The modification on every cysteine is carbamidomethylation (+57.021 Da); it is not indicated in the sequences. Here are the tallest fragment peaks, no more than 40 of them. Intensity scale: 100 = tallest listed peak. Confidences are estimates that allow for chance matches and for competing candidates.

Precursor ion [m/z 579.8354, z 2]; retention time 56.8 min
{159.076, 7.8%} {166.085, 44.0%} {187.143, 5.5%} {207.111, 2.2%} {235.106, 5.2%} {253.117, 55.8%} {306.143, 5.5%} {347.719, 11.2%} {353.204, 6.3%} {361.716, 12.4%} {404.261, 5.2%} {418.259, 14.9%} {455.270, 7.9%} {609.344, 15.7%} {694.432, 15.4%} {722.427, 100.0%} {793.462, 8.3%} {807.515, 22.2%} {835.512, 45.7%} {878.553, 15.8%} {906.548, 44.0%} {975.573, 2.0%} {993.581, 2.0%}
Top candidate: LARNPGLIASF [99%]
Modifications: none
Calculated monoisotopic mass: 1157.6557 Da
Matched intensity: 93%
Bond coverage: 6 of 10
Neutral mass: 1157.656 Da
Order not shown by the fragments: L1-N4, P5-G6
Fragment matches:
{159.076, 7.8%}(int. AS) {166.085, 44.0%}(y1) {187.143, 5.5%}(?) {207.111, 2.2%}(?) {235.106, 5.2%}(y2-H2O) {253.117, 55.8%}(y2) {306.143, 5.5%}(y3-H2O) {347.719, 11.2%}(?) {353.204, 6.3%}(b7-NH3++) {361.716, 12.4%}(b7++) {404.261, 5.2%}(?) {418.259, 14.9%}(b8++) {455.270, 7.9%}(b4) {609.344, 15.7%}(b6) {694.432, 15.4%}(a7) {722.427, 100.0%}(b7) {793.462, 8.3%}(?) {807.515, 22.2%}(a8) {835.512, 45.7%}(b8) {878.553, 15.8%}(a9) {906.548, 44.0%}(b9) {975.573, 2.0%}(b10-H2O) {993.581, 2.0%}(b10)

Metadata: Protease: trypsin. Instrument of acquisition: Q Exactive.